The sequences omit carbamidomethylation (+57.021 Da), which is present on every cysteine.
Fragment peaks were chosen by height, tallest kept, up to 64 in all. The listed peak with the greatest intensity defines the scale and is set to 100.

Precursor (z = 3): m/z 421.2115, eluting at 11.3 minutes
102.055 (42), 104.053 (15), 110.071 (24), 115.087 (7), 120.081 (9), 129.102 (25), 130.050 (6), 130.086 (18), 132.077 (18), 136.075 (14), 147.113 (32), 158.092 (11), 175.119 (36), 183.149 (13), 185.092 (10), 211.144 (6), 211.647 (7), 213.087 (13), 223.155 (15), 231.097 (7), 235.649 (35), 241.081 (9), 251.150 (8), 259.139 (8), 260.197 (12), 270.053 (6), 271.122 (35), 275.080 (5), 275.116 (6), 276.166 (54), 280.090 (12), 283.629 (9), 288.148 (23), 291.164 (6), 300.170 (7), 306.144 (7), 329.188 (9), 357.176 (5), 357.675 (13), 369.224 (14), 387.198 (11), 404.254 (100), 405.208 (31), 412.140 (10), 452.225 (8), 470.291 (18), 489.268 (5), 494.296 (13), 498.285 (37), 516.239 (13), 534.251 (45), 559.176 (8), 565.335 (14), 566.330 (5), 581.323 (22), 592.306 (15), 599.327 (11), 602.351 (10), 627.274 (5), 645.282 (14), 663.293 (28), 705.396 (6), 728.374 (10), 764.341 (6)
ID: MRPLTEEETR (99%)
PTMs: none; Theoretical neutral mass: 1260.6132 Da; Precursor mass error: -0.4 ppm; Explained intensity: 46%; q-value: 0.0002; Taxon: Homo sapiens; Neutral mass: 1260.613 Da
Fragment annotation:
102.055 42 imm(E)
104.053 15 imm(M)
110.071 24 ?
115.087 7 ?
120.081 9 ?
129.102 25 ?
130.050 6 ?
130.086 18 ?
132.077 18 ?
136.075 14 ?
147.113 32 ?
158.092 11 y1-NH3
175.119 36 y1
183.149 13 ?
185.092 10 ?
211.144 6 ?
211.647 7 ?
213.087 13 ?
223.155 15 ?
231.097 7 ?
235.649 35 ?
241.081 9 ?
251.150 8 ?
259.139 8 y2-NH3
260.197 12 ?
270.053 6 ?
271.122 35 b2-NH3
275.080 5 ?
275.116 6 ?
276.166 54 y2
280.090 12 ?
283.629 9 ?
288.148 23 b2
291.164 6 b5-H2O^2
300.170 7 b5^2
306.144 7 ?
329.188 9 ?
357.176 5 ?
357.675 13 ?
369.224 14 ?
387.198 11 y3-H2O
404.254 100 ?
405.208 31 y3
412.140 10 ?
452.225 8 ?
470.291 18 a4
489.268 5 ?
494.296 13 ?
498.285 37 b4
516.239 13 y4-H2O
534.251 45 y4
559.176 8 ?
565.335 14 ?
566.330 5 ?
581.323 22 b5-H2O
592.306 15 ?
599.327 11 b5
602.351 10 ?
627.274 5 ?
645.282 14 y5-H2O
663.293 28 y5
705.396 6 ?
728.374 10 b6
764.341 6 y6

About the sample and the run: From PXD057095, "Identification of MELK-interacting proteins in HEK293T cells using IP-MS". Organism: Homo sapiens. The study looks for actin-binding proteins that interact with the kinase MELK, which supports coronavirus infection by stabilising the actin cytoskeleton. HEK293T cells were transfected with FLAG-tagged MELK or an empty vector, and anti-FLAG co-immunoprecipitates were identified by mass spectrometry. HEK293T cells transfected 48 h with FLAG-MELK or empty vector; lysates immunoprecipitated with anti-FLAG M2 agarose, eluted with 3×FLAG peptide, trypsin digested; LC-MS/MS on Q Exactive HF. Conditions of this sample: strain: HEK293T; material: cell lysate; extract: anti-FLAG immunoprecipitate, 3×FLAG peptide eluate; time: 48 h after transfection. Peptides were generated by digestion with trypsin. Recorded with HCD fragmentation (instrument: Q Exactive HF).